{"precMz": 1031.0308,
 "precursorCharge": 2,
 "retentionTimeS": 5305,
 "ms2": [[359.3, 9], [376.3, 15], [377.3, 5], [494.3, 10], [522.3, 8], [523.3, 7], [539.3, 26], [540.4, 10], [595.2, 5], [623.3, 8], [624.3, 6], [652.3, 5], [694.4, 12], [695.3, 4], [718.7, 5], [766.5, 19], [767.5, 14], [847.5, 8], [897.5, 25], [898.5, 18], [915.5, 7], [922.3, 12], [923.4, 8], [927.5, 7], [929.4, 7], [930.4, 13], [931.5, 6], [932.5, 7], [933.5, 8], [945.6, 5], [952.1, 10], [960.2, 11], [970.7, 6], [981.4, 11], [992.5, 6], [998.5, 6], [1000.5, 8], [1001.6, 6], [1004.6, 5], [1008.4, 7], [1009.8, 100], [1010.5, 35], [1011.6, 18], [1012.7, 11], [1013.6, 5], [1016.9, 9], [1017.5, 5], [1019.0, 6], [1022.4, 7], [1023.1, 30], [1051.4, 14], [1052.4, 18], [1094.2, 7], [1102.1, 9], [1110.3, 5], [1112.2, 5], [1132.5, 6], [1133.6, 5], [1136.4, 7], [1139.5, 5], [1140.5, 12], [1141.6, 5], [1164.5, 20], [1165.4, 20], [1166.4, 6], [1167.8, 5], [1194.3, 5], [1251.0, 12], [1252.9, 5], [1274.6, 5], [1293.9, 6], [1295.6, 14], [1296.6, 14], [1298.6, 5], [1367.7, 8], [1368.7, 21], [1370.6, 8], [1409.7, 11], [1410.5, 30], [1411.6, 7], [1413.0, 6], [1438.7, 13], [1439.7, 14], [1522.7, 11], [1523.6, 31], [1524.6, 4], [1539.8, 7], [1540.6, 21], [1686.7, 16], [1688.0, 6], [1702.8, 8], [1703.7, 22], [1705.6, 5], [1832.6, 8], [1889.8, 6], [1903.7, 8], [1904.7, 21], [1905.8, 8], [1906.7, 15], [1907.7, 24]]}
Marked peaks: {"y1+ +K(tmt)": 376.3, "y2+ +Y": 539.3, "y3+ +I": 652.3, "y4+ +N": 766.5, "y5+ +M": 897.5, "y6+ +L": 1010.5, "y7+ +E": 1139.5, "y8+ +C(nem)": 1367.7, "y9+ +A": 1438.7, "y10+ +T": 1539.8, "y11+ +Y": 1702.8, "b1+ +(tmt)-E": 359.3, "b3+ +YT": 623.3, "b4+ +A": 694.4, "b5+ +C(nem)": 922.3, "b6+ +E": 1051.4, "b7+ +L": 1164.5, "b8+ +M": 1295.6, "b9+ +N": 1409.7, "b10+ +I": 1522.7, "a2+": 494.3, "a3+": 595.2, "y1+ iso1": 377.3, "y2+ iso1": 540.4, "b4+ iso1": 695.3, "b5+ iso1": 923.4, "y6+ iso1": 1011.6, "y9+ iso1": 1439.7}
Best match: (tmt)-EYTAC(nem)ELMNIYK(tmt) (0.99)
Calculated monoisotopic mass: 2060.0364 Da | Explained intensity: 31% | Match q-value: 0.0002 | Source protein: Phenylalanine--tRNA ligase beta subunit (Farsb, Q9WUA2) | Species: Mus musculus | Stretches of unproven order: none

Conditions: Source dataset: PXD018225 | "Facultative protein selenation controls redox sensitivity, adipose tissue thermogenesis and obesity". The sample is from Mus musculus. Peptides were generated by digestion with trypsin. Peptides were fragmented with CID and the spectra were recorded on LTQ Orbitrap Velos. MS2 resolution: low (0.5 m/z tolerance).